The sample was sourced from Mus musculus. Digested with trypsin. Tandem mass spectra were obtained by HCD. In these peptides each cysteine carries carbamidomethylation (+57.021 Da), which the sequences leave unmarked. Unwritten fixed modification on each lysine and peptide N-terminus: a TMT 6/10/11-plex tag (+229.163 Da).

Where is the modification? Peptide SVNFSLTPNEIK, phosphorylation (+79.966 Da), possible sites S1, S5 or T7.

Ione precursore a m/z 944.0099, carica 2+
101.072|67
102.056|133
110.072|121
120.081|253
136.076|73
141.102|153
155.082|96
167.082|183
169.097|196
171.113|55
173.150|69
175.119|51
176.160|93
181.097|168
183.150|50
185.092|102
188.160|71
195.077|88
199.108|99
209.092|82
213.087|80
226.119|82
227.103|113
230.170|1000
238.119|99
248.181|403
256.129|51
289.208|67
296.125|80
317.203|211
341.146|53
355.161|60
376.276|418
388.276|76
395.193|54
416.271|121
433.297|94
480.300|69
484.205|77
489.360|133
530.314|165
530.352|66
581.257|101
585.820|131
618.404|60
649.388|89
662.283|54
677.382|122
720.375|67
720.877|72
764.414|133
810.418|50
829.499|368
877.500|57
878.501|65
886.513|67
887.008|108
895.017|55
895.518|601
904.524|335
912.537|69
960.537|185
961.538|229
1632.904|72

So it is T7: SVNFSLT(ph)PNEIK. b(5) at 764.414 and b(6) at 877.500 will fit T7 but will not fit S5. ion(s): b(1) at 317.203, b(3) at 530.314 and b(5) at 764.414 | fits: T7 | does not fit: S1.

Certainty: secure
Ions assigned: {"230.170": "intact tag", "376.276": "y(1)", "829.499": "y(5)", "120.081": "immonium F", "317.203": "b(1)", "960.537": "b(7)-H3PO4", "530.314": "b(3)", "489.360": "y(2)", "102.056": "immonium E", "764.414": "b(5)", "677.382": "b(4)", "416.271": "b(2)", "649.388": "a(4)", "388.276": "a(2)", "912.537": "y(6)-H3PO4", "289.208": "a(1)", "618.404": "y(3)", "877.500": "b(6)", "895.017": "parent-H3PO4++", "341.146": "internal PNE"}